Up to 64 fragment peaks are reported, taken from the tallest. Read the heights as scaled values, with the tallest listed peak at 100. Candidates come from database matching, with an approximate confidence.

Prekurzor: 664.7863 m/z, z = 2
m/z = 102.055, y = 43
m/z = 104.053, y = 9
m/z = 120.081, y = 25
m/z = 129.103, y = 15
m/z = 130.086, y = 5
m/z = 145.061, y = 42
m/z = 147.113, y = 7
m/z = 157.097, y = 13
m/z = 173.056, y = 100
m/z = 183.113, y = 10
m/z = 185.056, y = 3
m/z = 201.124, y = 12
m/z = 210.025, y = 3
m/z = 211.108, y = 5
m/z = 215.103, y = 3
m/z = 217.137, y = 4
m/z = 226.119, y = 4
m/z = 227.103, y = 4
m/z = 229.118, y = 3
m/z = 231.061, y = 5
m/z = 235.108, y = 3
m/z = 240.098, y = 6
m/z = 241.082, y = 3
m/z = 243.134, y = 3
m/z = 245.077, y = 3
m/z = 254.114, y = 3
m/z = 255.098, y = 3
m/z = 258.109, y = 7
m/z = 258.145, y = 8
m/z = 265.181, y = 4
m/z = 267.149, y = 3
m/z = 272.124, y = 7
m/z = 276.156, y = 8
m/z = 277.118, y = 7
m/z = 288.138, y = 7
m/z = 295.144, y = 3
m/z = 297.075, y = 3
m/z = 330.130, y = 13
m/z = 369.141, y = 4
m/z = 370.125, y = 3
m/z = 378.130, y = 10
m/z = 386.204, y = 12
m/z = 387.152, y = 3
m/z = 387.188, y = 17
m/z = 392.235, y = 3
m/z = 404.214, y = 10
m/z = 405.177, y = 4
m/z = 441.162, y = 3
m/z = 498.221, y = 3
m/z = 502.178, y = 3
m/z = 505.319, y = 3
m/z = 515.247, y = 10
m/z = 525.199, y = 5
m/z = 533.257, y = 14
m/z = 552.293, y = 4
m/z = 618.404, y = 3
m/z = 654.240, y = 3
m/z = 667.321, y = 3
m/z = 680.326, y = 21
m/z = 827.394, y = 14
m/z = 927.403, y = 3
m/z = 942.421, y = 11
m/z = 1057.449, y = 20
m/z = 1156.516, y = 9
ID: [+43.0058]-EVDDFFEQEK
Confidence: 99%
Mods: carbamylation on the N-terminus
Theoretical neutral mass: 1327.5568 Da
Error: +0.9 ppm
Matched intensity: 79%
Backbone bonds with an ion: 9 of 9
Protein match: Sorting nexin-5 (SNX5, Q9Y5X3)
Position in protein: 204-213
Precursor neutral mass: 1327.558 Da
Matched peaks:
102.055 → imm. E
120.081 → imm. F
129.103 → y1-H2O
130.086 → y1-NH3
145.061 → a1
147.113 → y1
173.056 → b1
215.103 → internal-VD
231.061 → internal-DD
240.098 → internal-EQ-H2O
254.114 → b2-H2O
258.109 → internal-EQ
258.145 → y2-H2O
267.149 → internal-FF-CO
272.124 → b2
276.156 → y2
277.118 → internal-FE
295.144 → internal-FF
330.130 → internal-VDD
369.141 → b3-H2O
378.130 → internal-DDF
386.204 → y3-H2O
387.152 → b3
387.188 → y3-NH3
404.214 → y3
405.177 → internal-FEQ
502.178 → b4
515.247 → y4-H2O
525.199 → internal-DDFF
533.257 → y4
680.326 → y5
827.394 → y6
942.421 → y7
1057.449 → y8
1156.516 → y9

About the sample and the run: Organism(s): Homo sapiens. Sample details: material: T lymphocyte nuclei; extract: TiO2 phosphopeptide enrichment; silac mix: resting vs IL-2 stimulated 5 min. Protein digestion was performed with trypsin. The peptide ions were fragmented by HCD.